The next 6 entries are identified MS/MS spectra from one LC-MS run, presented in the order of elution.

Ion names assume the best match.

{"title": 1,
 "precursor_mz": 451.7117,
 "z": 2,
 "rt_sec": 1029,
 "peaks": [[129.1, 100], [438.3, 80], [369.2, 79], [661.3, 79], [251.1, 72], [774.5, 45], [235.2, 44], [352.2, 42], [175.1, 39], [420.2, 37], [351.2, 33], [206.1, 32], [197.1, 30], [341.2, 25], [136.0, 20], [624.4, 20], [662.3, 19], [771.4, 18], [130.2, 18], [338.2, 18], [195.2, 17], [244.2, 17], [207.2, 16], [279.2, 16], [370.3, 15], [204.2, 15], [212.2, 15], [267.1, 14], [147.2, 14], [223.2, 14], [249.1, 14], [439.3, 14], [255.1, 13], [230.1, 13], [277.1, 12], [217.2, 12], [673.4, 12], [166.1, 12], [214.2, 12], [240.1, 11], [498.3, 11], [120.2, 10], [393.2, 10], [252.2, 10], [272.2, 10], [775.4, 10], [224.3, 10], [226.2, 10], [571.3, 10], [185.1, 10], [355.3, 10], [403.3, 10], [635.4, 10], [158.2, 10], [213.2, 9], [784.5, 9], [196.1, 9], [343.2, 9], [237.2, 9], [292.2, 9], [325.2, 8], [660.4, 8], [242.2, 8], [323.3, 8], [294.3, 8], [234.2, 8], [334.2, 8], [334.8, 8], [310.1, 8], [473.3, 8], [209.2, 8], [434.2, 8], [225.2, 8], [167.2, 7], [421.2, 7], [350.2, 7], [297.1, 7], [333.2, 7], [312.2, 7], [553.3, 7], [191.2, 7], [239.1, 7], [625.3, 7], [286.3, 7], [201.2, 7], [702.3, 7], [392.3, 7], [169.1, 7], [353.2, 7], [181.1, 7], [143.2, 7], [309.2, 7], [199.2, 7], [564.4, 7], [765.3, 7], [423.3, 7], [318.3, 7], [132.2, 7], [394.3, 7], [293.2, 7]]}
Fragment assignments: 120.2 = F immonium | 129.1 = y1-H2O | 147.2 = y1 | 204.2 = y2 | 251.1 = a2 | 277.1 = y5++ | 279.2 = b2 | 341.2 = y3 | 350.2 = b3 | 438.3 = y4 | 439.3 = y4 13C | 553.3 = y5 | 624.4 = y6 | 625.3 = y6 13C | 771.4 = y7
Putative peptide: MFADPHGK
Certainty: very high
Bond coverage: 7 of 7
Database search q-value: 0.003
Protein match: CLIP-associating protein 2 (CLASP2, O75122)

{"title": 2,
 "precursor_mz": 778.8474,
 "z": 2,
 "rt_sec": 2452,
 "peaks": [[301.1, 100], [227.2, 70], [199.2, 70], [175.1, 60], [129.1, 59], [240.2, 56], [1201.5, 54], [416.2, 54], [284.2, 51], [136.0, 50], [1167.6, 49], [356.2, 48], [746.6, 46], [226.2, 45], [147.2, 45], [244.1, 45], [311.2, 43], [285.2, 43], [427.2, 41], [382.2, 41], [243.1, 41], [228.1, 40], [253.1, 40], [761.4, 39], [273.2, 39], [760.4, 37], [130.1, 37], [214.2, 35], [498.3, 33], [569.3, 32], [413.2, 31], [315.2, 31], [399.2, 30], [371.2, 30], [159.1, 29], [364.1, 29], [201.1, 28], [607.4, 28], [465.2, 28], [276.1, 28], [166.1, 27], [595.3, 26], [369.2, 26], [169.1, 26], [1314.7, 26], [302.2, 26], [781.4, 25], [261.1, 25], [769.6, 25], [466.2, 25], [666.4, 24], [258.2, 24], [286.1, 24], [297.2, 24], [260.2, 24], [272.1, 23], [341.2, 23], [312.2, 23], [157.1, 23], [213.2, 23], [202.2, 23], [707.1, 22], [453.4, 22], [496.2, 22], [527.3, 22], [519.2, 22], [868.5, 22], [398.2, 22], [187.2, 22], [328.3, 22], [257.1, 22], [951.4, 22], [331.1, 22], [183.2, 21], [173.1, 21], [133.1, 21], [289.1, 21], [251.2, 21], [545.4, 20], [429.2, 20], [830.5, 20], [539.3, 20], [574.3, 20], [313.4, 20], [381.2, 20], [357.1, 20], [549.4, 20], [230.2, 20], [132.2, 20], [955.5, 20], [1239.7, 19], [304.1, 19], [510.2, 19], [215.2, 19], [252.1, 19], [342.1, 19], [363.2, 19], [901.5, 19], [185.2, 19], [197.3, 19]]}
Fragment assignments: 129.1 = y1-H2O | 147.2 = y1 | 159.1 = W immonium | 258.2 = y2-H2O | 273.2 = a2 | 276.1 = y2 | 301.1 = b2 | 398.2 = b3-H2O | 413.2 = y3 | 416.2 = b3 | 510.2 = y4-NH3 | 527.3 = y4 | 574.3 = a4 | 901.5 = b6 | 955.5 = y7
Putative peptide: YHDWLWENHEK
Certainty: high
Bond coverage: 8 of 10
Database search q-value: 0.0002
Protein match: Methyl-CpG-binding domain protein 4 (MBD4, O95243)

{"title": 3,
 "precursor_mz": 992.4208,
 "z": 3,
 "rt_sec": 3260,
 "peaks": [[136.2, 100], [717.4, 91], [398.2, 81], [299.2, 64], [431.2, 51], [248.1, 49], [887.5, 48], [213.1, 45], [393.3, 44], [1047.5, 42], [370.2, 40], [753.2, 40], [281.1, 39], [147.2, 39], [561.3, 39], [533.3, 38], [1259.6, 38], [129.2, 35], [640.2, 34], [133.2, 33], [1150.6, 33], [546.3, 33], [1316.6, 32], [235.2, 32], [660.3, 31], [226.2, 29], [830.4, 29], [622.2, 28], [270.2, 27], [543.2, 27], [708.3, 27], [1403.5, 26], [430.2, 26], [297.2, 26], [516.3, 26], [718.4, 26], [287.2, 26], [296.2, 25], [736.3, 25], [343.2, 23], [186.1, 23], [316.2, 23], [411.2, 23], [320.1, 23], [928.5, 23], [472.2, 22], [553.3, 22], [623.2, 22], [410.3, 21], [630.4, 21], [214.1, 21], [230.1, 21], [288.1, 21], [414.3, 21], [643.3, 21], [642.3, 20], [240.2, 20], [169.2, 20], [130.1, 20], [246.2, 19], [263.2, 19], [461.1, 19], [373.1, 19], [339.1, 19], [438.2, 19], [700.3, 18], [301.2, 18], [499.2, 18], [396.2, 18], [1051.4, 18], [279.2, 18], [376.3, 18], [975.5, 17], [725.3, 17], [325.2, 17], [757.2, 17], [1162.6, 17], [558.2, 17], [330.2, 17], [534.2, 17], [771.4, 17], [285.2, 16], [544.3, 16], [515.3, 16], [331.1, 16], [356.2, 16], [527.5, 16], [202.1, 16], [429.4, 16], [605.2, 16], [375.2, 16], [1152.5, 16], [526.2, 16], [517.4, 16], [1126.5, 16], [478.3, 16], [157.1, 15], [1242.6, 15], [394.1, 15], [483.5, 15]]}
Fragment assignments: 129.2 = y1-H2O | 136.2 = Y immonium | 147.2 = y1 | 246.2 = y2 | 248.1 = b2 | 299.2 = y3-H2O | 411.2 = b3 | 414.3 = y4-NH3 | 431.2 = y4 | 546.3 = y5 | 622.2 = b5-H2O | 630.4 = y12++ | 640.2 = b5 | 642.3 = y6-H2O | 643.3 = y6-NH3 | 660.3 = y6 | 717.4 = y7 | 718.4 = y7 13C | 725.3 = a6 | 736.3 = b6-NH3 | 753.2 = b6 | 830.4 = y8 | 887.5 = y9 | 1047.5 = y10 | 1051.4 = b9 | 1150.6 = b10 | 1162.6 = y11 | 1242.6 = y12-NH3 | 1259.6 = y12 | 1316.6 = y13
Putative peptide: SC(+57.02)YNDLPSNVYVC(+57.02)SGPDC(+57.02)GLGNDNAVK
Certainty: very high
Bond coverage: 18 of 26
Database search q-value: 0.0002
Protein match: Rab proteins geranylgeranyltransferase component A 1 (CHM, P24386)

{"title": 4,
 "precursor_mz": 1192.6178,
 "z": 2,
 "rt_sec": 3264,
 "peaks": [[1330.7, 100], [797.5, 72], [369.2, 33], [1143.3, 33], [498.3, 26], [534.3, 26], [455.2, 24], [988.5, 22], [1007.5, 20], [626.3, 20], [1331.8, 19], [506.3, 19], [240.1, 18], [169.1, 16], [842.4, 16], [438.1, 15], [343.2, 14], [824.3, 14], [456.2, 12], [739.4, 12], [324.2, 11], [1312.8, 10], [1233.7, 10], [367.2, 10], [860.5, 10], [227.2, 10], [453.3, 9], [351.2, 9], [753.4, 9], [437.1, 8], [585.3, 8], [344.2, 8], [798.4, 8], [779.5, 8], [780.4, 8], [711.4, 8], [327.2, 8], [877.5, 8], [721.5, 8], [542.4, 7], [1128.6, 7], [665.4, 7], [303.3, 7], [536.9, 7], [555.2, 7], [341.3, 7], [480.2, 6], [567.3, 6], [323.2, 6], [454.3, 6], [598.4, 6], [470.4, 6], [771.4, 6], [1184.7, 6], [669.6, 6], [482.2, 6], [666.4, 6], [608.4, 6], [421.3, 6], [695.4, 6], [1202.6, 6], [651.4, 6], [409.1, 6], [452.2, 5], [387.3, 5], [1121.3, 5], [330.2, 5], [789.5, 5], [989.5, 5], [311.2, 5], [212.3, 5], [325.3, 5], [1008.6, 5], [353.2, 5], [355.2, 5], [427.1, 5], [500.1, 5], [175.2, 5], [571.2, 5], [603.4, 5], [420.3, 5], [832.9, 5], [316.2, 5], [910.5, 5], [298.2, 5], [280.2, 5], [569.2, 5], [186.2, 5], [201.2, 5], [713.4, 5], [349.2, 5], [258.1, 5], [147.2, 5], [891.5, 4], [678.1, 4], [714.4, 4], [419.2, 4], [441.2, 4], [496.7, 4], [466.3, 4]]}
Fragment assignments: 147.2 = y1 | 343.2 = y3 | 367.2 = b4-H2O | 438.1 = b5-H2O | 453.3 = y4-H2O | 542.4 = y5 | 567.3 = b6-H2O | 585.3 = b6 | 626.3 = y6-NH3 | 753.4 = b8-H2O | 771.4 = b8 | 779.5 = y8-H2O | 797.5 = y8 | 798.4 = y8 13C | 824.3 = b9-H2O | 842.4 = b9 | 910.5 = y9 | 1007.5 = y10 | 1008.6 = y10 13C | 1233.7 = y12 | 1312.8 = y13-H2O | 1330.7 = y13 | 1331.8 = y13 13C
Putative peptide: SEPAAEEGALVPPEPIPGTAQPVK
Certainty: very high
Bond coverage: 11 of 23
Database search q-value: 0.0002
Protein match: Tether containing UBX domain for GLUT4 (ASPSCR1, Q9BZE9)

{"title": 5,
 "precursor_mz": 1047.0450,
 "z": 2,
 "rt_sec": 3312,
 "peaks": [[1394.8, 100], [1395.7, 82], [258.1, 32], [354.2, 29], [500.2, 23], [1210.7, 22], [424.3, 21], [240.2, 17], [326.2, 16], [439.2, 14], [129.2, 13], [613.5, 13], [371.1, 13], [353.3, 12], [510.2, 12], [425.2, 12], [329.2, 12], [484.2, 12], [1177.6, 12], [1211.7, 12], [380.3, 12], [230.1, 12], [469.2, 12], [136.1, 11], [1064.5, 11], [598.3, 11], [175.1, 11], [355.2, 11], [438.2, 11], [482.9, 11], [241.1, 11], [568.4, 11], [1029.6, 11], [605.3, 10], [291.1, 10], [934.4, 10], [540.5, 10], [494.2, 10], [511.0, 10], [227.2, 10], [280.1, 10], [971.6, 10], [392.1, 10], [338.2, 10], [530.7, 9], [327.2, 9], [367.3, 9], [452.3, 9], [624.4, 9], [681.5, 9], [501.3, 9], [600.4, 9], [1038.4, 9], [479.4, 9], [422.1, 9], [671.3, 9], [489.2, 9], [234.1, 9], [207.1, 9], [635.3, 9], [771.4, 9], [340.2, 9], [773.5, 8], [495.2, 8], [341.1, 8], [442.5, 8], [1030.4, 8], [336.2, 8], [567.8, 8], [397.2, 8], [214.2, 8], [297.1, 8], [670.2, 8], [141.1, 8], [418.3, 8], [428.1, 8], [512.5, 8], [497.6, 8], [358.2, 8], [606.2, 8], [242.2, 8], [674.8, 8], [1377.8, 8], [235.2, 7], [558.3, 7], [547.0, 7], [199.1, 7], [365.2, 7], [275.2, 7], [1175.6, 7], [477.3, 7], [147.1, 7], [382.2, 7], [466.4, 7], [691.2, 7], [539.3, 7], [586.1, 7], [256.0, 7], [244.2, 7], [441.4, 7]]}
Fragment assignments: 175.1 = y1 | 230.1 = a2 | 240.2 = b2-H2O | 258.1 = b2 | 353.3 = b3-H2O | 354.2 = b3-NH3 | 371.1 = b3 | 424.3 = b4-H2O | 500.2 = y4 | 558.3 = a6 | 613.5 = y5 | 681.5 = b7-H2O | 971.6 = y8 | 1210.7 = y11 | 1211.7 = y11 13C | 1377.8 = y13-NH3 | 1394.8 = y13 | 1395.7 = y13 13C
Putative peptide: QELASGLPSPAATQELPVER
Certainty: very high
Bond coverage: 8 of 19
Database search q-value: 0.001
Protein match: Transforming acidic coiled-coil-containing protein 2 (TACC2, O95359)

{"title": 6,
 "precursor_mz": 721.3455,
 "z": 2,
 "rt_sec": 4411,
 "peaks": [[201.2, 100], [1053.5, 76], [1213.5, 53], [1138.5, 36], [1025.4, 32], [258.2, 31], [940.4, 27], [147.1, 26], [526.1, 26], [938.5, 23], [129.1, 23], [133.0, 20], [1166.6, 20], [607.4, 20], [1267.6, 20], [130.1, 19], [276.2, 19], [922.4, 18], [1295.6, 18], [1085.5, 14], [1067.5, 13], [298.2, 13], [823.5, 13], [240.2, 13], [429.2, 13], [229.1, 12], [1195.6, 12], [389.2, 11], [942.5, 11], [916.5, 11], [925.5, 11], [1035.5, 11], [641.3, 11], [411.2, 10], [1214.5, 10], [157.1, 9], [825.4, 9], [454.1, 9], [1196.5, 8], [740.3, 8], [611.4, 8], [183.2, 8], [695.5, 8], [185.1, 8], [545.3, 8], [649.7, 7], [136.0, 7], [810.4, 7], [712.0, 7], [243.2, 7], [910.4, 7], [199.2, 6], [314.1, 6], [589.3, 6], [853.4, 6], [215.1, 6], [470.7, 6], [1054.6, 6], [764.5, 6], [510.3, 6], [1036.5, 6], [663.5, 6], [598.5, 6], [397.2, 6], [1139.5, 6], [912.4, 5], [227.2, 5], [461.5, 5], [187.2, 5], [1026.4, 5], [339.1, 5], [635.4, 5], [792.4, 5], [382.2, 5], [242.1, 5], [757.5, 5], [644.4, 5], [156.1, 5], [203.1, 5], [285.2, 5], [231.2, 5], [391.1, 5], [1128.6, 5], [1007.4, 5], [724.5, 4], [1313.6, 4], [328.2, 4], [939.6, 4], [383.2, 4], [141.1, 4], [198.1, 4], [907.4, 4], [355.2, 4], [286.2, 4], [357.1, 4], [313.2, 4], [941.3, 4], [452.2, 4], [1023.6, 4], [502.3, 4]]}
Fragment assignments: 129.1 = y1-H2O | 136.0 = Y immonium | 147.1 = y1 | 258.2 = b2-H2O | 276.2 = b2 or y2 | 389.2 = y3 | 411.2 = a3 | 502.3 = y9++ | 589.3 = y5 | 641.3 = a5 | 740.3 = b6 | 853.4 = b7 | 1025.4 = a9 | 1035.5 = b9-H2O | 1053.5 = b9 | 1054.6 = b9 13C | 1138.5 = a10 | 1166.6 = y10 or b10 | 1267.6 = a11 | 1295.6 = b11 | 1313.6 = y11
Putative peptide: KM(+15.99)YDDAIEAIEK
Certainty: very high
Bond coverage: 6 of 11
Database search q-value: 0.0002
Protein match: Mannosyl-oligosaccharide 1,2-alpha-mannosidase IB (MAN1A2, O60476)

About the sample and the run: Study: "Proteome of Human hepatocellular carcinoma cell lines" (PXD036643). Taxon: Homo sapiens. Conditions of this sample: run type: fraction series; strain: HCCLM3; material: cultured cells; health: hepatocellular carcinoma; medium: DMEM with 10% fetal bovine serum; extract: whole-cell lysate tryptic peptides, high-pH reversed-phase fractionated; fraction: 3. Digestion was done with trypsin. Instrument = Q Exactive HF; fragmentation = HCD. Fragment m/z values are accurate only to about 0.5.